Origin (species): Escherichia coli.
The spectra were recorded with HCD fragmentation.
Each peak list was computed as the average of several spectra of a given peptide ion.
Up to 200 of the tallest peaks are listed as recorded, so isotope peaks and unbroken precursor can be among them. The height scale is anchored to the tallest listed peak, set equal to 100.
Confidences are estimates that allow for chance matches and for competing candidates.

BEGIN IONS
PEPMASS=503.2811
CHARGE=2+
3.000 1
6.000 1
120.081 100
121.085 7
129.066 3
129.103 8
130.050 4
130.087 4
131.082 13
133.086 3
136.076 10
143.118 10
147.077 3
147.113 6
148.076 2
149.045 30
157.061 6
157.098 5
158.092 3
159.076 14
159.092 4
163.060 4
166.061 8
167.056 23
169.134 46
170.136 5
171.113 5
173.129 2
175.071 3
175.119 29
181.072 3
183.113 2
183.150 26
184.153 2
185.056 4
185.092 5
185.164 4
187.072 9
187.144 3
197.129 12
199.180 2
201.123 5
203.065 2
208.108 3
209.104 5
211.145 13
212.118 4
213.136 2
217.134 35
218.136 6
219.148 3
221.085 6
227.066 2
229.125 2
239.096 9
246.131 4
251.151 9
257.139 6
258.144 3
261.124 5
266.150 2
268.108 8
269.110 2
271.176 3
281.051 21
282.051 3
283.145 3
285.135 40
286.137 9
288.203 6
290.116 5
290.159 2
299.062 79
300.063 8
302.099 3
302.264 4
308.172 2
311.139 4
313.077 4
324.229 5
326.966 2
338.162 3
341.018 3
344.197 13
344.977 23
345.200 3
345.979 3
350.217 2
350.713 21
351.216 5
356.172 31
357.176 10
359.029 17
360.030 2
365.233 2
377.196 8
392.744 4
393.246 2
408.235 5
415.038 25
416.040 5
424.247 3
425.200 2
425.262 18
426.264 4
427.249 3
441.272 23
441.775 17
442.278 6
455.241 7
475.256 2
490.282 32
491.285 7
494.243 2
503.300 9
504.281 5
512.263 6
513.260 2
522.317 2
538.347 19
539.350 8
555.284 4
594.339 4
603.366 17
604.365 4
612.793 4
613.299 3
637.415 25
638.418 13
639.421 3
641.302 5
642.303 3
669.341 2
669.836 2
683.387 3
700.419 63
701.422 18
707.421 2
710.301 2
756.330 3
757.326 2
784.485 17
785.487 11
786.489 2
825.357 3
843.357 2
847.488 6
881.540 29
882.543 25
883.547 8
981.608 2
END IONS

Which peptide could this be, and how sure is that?
SAFPILMAR 0.99

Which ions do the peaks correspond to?
y1 175.119
y3 377.196
y4 490.282
y5 603.366
y6 700.419
y6^2+ 350.713
y7 847.488
y7^2+ 424.247
b2 159.076
y1-NH3 158.092
y6-NH3 683.387
a2 131.082
int(PIL) 324.229
immonium F 120.081
immonium F isotope 121.085
y6^2+ isotope 351.216
y4 isotope 491.285
y5 isotope 604.365
y6 isotope 701.422

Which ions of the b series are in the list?
b2.

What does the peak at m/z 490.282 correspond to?
m/z 490.282 is due to y4, that is, the last 4 residues (LMAR), charge 1+.

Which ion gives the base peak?
For m/z 120.081, the assignment is immonium F: the immonium ion of phenylalanine.